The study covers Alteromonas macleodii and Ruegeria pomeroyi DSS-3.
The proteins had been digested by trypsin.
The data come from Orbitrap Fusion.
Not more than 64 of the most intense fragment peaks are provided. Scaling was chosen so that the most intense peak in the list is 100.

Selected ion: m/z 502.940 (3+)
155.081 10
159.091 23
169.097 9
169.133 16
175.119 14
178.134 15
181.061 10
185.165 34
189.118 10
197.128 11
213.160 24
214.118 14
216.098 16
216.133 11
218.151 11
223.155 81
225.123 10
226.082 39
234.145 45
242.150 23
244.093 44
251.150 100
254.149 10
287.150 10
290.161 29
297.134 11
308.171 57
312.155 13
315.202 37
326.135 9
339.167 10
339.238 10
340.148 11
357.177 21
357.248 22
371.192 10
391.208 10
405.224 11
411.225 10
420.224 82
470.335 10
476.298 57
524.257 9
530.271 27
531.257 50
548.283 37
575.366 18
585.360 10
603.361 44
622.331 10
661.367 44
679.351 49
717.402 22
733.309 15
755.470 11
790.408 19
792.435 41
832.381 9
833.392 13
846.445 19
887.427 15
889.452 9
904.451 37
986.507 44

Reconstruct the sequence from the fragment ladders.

The 3+ precursor ion, m/z 502.940, has neutral mass 1505.798 Da.

y series, read from the C-terminus, starting from water plus a proton (19.018):
y2 234.145: +215.127 = a gap that may be K + S (this step gives no order)
y3 420.224: +186.079 = W
y4 548.283: +128.059 = Q
y5 661.367: +113.084 = L/I
y6 790.408: +129.041 = E
y7 904.451: +114.043 = N
Step from the last y ion to MH+: 602.35 = an unassigned stretch

From a start of one proton (1.007), the b ions read from the N-terminal end:
b2 251.150: +250.143 = a gap that may be H + L/I (this step gives no order)
b3 308.171: +57.021 = G
b4 405.224: +97.053 = P
b6 603.361: +198.137 = possibly V + V
b7 717.402: +114.041 = N
b8 846.445: +129.043 = E

The steps fix [250.143 Da]GP[198.137 Da]NELQW[215.127 Da], where a mass stands for residues that they leave open. Any L could be I.

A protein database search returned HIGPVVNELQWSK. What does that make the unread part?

HI accounts for the 250.143 gap (calc. 250.143).
VV accounts for the 198.137 gap (calc. 198.137).
SK accounts for the 215.127 gap (calc. 215.127).
Peptide mass: 1505.799 Da (calculated).

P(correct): 0.99
Fragment ions: 234.145 y2; 420.224 y3; 548.283 y4; 661.367 y5; 790.408 y6; 904.451 y7; 251.150 b2; 308.171 b3; 405.224 b4; 603.361 b6; 717.402 b7; 846.445 b8; 216.133 y2-H2O; 530.271 y4-H2O; 531.257 y4-NH3; 887.427 y7-NH3; 290.161 b3-H2O; 223.155 a2; 575.366 a6; 155.081 internal GP; 169.133 internal PV-CO; 197.128 internal PV; 214.118 internal VN; 216.098 internal NE-CO; 226.082 internal NE-H2O; 242.150 internal LQ; 244.093 internal NE; 254.149 internal GPV; 339.167 internal NEL-H2O; 357.177 internal NEL; 371.192 internal ELQ; 159.091 imm W